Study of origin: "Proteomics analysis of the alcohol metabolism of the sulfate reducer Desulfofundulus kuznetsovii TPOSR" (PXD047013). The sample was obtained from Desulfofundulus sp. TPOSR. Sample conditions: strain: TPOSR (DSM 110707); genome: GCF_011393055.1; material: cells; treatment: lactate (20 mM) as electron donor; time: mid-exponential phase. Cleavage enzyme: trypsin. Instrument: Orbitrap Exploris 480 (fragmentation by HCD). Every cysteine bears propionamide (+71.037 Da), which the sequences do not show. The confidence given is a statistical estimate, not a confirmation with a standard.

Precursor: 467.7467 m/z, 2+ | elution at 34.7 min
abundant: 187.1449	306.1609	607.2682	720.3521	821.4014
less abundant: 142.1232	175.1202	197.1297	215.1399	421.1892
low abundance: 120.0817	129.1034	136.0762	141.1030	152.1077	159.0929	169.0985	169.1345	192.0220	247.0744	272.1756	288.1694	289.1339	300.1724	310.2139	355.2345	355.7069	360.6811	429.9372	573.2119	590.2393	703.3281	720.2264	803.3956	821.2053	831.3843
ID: ITLWDMR [0.99]
PTMs: none
Elemental formula: C42H67N11O11S
Calculated mass: 933.4742 Da
Precursor mass error: +4.9 ppm
Backbone bonds with an ion: 6 of 6
Protein: sulfate adenylyltransferase (SAMN02745219_03055, A0A1M6L4S9)
Neutral mass: 933.479 Da
Cleavage: one end was not made by the enzyme
Peak labels: 175.1202: y1, 306.1609: y2, 421.1892: y3, 607.2682: y4, 720.3521: y5, 360.6811: y5++, 821.4014: y6, 215.1399: b2, 289.1339: y2-NH3, 590.2393: y4-NH3, 703.3281: y5-NH3, 803.3956: y6-H2O, 197.1297: b2-H2O, 310.2139: b3-H2O, 187.1449: a2, 247.0744: internal DM, 272.1756: internal LW-CO, 300.1724: internal LW, 159.0929: imm(W)